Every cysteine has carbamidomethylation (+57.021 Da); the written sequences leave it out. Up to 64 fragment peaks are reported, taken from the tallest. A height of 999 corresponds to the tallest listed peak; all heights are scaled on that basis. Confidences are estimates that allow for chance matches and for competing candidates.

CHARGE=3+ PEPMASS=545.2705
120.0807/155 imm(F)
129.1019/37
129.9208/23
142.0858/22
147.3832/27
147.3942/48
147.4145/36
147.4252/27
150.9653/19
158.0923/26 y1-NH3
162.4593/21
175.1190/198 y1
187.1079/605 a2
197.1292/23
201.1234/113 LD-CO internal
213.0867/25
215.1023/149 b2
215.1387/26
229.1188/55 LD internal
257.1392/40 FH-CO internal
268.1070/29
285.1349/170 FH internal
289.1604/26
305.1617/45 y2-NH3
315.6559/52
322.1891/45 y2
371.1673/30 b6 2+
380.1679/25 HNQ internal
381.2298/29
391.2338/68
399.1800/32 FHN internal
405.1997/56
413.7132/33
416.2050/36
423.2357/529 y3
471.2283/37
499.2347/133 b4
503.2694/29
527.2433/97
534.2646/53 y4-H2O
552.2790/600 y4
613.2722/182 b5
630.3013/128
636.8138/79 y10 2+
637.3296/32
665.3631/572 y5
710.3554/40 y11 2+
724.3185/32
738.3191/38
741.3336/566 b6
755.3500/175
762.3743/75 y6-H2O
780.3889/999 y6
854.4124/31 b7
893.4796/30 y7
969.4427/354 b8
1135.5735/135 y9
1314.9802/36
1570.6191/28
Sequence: DVFHNQLDLETFR
Conf.: 0.99
Chemical formula: C73H108N20O23
Share of listed intensity explained: 82%
Bonds covered: 11 of 12
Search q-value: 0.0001
From protein: Bromodomain adjacent to zinc finger domain protein 1A (LOC113504729, A0A7E5WQD0)
Position in protein: 399-411
Species: Trichoplusia ni
Measured neutral mass: 1632.790 Da
Residues whose order the peaks leave open: D1-V2

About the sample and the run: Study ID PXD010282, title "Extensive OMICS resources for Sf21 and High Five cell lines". The study covers Spodoptera frugiperda and Trichoplusia ni. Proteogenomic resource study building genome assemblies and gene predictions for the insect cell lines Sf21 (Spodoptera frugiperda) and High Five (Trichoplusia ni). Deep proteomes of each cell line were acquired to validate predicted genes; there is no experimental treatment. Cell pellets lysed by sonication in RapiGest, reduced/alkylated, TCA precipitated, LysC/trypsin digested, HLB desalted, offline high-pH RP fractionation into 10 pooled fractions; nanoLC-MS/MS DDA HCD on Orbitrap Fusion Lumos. Sample details: strain: High Five; material: cells; extract: tryptic peptides, high pH reversed-phase prefractionated; method: MaxQuant Andromeda peak list, HCD FTMS. Protein cleavage by trypsin. The software merged each recognised isotope cluster into one peak at charge 1.